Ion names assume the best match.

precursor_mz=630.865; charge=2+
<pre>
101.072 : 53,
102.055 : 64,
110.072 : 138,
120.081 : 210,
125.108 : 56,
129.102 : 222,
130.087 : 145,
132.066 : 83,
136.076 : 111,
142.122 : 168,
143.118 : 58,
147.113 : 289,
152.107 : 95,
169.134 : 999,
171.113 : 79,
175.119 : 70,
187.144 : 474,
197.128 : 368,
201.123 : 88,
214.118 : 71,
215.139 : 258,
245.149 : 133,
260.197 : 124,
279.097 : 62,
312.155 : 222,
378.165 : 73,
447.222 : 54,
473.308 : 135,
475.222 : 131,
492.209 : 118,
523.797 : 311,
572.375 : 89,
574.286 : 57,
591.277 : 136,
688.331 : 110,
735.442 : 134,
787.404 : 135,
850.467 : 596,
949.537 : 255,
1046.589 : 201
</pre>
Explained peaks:
129.10 y1-H2O
130.09 y1-NH3
136.08 imm Y
147.11 y1
187.14 a2
197.13 b2-H2O
214.12 VN internal
215.14 b2
260.20 y2
279.10 DY internal
312.16 PVD internal
378.17 VDY internal
473.31 y4
475.22 PVDY internal
492.21 DYVN internal
523.80 y9^2
572.38 y5
574.29 PVDYV internal
688.33 PVDYVN internal
735.44 y6
850.47 y7
949.54 y8
1046.59 y9
Match: LTPVDYVNVLK
P(correct): 99%
Modified residues: none
Formula: C59H97N13O17
From protein: Solute carrier family 12 member 9 (CELE_T04B8.5, O44846)
Position in protein: 735-745
Residues whose order the peaks leave open: L1-T2, N8-V9

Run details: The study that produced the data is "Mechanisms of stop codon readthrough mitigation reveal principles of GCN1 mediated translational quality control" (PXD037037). Species listed for the study: Caenorhabditis elegans and Homo sapiens. The protease used was trypsin. How were the spectra acquired? On Q Exactive HF, using HCD.